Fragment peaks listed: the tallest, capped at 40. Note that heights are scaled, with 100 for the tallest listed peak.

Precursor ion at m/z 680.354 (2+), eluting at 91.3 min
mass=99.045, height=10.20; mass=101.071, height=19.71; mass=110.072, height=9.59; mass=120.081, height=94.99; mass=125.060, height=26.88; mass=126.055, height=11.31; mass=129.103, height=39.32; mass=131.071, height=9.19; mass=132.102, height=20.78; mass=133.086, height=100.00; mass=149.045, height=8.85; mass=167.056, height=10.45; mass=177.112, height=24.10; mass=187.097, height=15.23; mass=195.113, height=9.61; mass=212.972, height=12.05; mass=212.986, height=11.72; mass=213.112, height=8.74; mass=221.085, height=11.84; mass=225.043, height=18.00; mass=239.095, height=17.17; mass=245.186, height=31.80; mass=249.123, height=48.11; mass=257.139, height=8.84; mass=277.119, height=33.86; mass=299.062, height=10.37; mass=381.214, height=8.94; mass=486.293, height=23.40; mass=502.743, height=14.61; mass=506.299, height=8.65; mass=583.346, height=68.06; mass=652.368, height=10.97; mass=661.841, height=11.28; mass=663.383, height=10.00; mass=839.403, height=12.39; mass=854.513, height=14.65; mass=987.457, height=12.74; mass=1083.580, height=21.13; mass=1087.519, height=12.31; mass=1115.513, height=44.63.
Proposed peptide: FEDNPRDLQLL [confident, 99%]
Mods: none
Calculated monoisotopic mass: 1358.6830 Da
Intensity explained: 47%
From protein: Probable ATP-dependent RNA helicase DDX56 (DDX56, Q9NY93)
Measured neutral mass: 1358.693 Da
Interpreted peaks: 101.071 imm Q, 120.081 imm F, 132.102 y1, 245.186 y2, 249.123 a2, 277.119 b2, 583.346 y5-H2O, 854.513 y7, 987.457 b8, 1083.580 y9, 1087.519 a9, 1115.513 b9

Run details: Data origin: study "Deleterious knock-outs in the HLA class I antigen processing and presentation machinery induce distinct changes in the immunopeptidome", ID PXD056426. Organism(s): Homo sapiens. Sample details: strain: HAP1; material: cultured cells; extract: HLA class I immunopeptides (W6/32 immunoprecipitation). The peptides were measured without protease digestion. The fragmentation method was HCD, and the measurements were made on Q Exactive HF.